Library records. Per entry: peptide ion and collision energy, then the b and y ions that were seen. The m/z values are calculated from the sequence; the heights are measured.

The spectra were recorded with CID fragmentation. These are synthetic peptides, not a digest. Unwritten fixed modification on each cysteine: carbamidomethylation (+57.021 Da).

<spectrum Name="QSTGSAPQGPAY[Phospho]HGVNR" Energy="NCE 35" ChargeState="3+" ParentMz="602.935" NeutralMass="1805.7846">
<MZ>216.0979 289.1619 291.6590 317.1456 413.1738 445.2518 461.1991 497.2188 525.7295 532.2361 582.3107 589.7588 629.2889 638.2852 673.8037 717.3197 745.8304 759.8223 796.3543 825.3403 839.8703 993.4302 1050.4517</MZ>
<RelativeIntensity>2 2 1 1 1 4 3 42 46 1 8 7 2 100 45 13 21 1 43 2 4 2 2</RelativeIntensity>
<label>"b2" "y2" "y5++" "b3" "y6++" "y4" "b5" "y8++" "y9++" "b6" "y5" "y10++" "b7" "y11++" "y12++" "y13++" "y14++" "b15++" "y15++" "y6" "y16++" "y8" "y9"</label>
</spectrum>

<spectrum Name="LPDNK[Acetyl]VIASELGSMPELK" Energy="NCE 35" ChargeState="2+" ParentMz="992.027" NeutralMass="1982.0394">
<MZ>326.1711 389.2395 440.2140 486.2922 581.2946 610.3195 611.8375 617.3327 637.8367 640.3483 683.8643 687.3708 704.3647 709.3879 749.3845 761.3862 772.4236 797.9109 822.4720 829.4451 862.4322 874.4703 886.9586 893.5091 918.9742 935.4850 980.5411 1003.5129 1090.5449 1109.5837 1161.5820 1222.6677 1274.6660 1279.6892 1366.7213 1373.7345 1497.7617 1543.8400 1594.8146 1657.8829 1723.8571 1772.9099 1836.9412</MZ>
<RelativeIntensity>2 2 4 59 2 17 7 16 2 2 4 1 21 35 1 46 3 3 28 2 6 35 4 22 5 40 8 14 60 14 100 16 91 6 8 50 23 8 2 6 7 4 4</RelativeIntensity>
<label>"b3" "y3" "b4" "y4" "y11++" "b5" "b11++" "y5" "y12++" "b12++" "b13++" "y13++" "y6" "b6" "b14++" "y7" "y14++" "b15++" "b7" "y15++" "b16++" "y8" "y16++" "b8" "b17++" "y17++" "b9" "y9" "y10" "b10" "y11" "b11" "y12" "b12" "b13" "y13" "b14" "y14" "b15" "y15" "b16" "y16" "b17"</label>
</spectrum>

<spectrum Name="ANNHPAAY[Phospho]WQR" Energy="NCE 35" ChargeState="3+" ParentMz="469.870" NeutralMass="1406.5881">
<MZ>152.0924 175.1190 186.0873 245.1321 303.1775 338.6617 366.6469 402.1654 437.1891 460.1765 486.2104 489.2568 534.2419 553.2162 554.7399 605.2791 611.7613 617.2455 668.7828 676.3162 732.2865 803.3236 874.3607 919.3458 971.4135</MZ>
<RelativeIntensity>2 7 9 5 18 6 12 37 21 57 42 23 1 4 5 13 100 5 42 8 16 7 1 4 3</RelativeIntensity>
<label>"y2++" "y1" "b2" "y3++" "y2" "b7++" "y4++" "y5++" "b4" "b8++" "y7++" "y3" "b5" "b9++" "y8++" "b6" "y9++" "b10++" "y10++" "b7" "y4" "y5" "y6" "b8" "y7"</label>
</spectrum>

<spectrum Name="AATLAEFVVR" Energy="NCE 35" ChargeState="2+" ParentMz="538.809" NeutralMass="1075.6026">
<MZ>175.1190 244.1292 274.1874 357.2133 373.2558 417.2476 428.2504 467.7715 503.2900 520.3242 557.2930 649.3668 704.3614 720.4039 803.4298 833.4880 902.4982 934.5356</MZ>
<RelativeIntensity>10 14 41 19 19 3 27 76 49 68 15 73 17 100 29 22 17 15</RelativeIntensity>
<label>"y1" "b3" "y2" "b4" "y3" "y7++" "b5" "y8++" "y9++" "y4" "b6" "y5" "b7" "y6" "b8" "y7" "b9" "y8"</label>
</spectrum>

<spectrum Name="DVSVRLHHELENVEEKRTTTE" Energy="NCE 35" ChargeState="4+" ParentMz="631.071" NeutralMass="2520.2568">
<MZ>215.1026 249.1081 368.2034 432.7247 472.7567 477.2443 497.2460 510.2671 537.2780 546.7802 553.2812 557.3042 572.2796 593.8200 596.2955 603.8017 607.3046 617.9659 655.6606 658.3413 668.3230 670.3882 691.0275 707.6943 715.3628 724.8650 735.3995 740.7171 758.3926 764.8970 769.7278 789.3863 792.0752 807.4471 829.4183 857.9158 864.4421 893.9396 993.4847</MZ>
<RelativeIntensity>2 2 4 5 6 1 1 1 8 1 1 3 49 5 2 6 4 3 1 7 2 3 2 5 18 10 5 8 8 13 100 16 6 22 13 8 5 5 3</RelativeIntensity>
<label>"b2" "y2" "y6++" "y7++" "b8++" "b12+++" "y8++" "b13+++" "b9++" "y9++" "b14+++" "b5" "y14+++" "b10++" "b15+++" "y10++" "y5" "y15+++" "y16+++" "b11++" "y11++" "b6" "b17+++" "y17+++" "b12++" "y12++" "y6" "y18+++" "b19+++" "b13++" "y19+++" "y13++" "b20+++" "b7" "b14++" "y14++" "y7" "b15++" "y8"</label>
</spectrum>